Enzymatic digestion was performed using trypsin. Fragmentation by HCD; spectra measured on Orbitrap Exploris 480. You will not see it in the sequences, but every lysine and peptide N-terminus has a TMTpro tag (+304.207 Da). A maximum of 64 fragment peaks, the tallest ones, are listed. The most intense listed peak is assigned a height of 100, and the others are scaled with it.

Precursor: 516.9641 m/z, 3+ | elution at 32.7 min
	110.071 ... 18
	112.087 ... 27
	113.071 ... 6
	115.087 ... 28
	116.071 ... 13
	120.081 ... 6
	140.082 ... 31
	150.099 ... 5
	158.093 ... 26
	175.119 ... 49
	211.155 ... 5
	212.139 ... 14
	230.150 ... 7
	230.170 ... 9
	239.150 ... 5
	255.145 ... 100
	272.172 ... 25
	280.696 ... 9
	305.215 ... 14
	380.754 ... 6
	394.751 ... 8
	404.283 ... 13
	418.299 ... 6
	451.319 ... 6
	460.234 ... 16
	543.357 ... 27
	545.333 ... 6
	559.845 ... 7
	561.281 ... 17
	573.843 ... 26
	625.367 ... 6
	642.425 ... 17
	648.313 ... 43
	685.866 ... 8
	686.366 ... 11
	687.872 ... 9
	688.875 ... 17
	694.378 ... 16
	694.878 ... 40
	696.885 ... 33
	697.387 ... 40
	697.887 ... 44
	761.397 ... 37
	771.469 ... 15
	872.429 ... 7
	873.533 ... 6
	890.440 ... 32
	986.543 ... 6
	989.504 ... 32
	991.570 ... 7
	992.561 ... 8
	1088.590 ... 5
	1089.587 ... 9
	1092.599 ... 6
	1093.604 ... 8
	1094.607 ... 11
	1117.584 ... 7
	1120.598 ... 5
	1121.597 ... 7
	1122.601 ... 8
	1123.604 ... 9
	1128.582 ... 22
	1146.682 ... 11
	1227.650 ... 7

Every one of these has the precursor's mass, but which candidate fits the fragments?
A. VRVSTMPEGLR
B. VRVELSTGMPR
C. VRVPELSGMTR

Choice B, VRVELSTGMPR. Compare the matched b and y ions: 5 for A, 14 for B and 5 for C.

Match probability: 0.99
Marked peaks: {"175.119": "y_1", "272.172": "y_2", "460.234": "y_4", "561.281": "y_5", "648.313": "y_6", "761.397": "y_7", "890.440": "y_8", "989.504": "y_9", "404.283": "b_1", "280.696": "b_2^2", "394.751": "b_4^2", "545.333": "b_7^2", "1146.682": "b_8", "573.843": "b_8^2", "158.093": "y_1-NH3", "255.145": "y_2-NH3", "872.429": "y_8-H2O", "1128.582": "y_10-NH3", "543.357": "b_2-NH3", "642.425": "b_3-NH3", "771.469": "b_4-NH3", "112.087": "imm R-NH3", "305.215": "tag ion"}